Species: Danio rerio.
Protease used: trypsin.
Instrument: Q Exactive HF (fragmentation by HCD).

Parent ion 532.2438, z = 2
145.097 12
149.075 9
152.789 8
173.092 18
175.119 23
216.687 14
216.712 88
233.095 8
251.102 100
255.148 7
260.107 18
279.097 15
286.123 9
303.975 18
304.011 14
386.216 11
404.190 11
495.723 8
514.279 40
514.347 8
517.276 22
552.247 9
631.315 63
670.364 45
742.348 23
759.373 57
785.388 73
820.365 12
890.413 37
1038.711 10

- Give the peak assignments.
  251.10,a2
785.39,y7
670.36,y6
514.28,y4
175.12,y1
279.10,b2
386.22,y3
255.15,y2-NH3

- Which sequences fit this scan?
  DYDGVQNPR
Posterior probability: 99%
Close rivals: none
Probably mixed in: ATMQNLNDR, 2+, precursor 531.75. Ions: b2 173.09, y3 404.19, y4 517.28, y5 631.32, y6 759.37, y7 890.41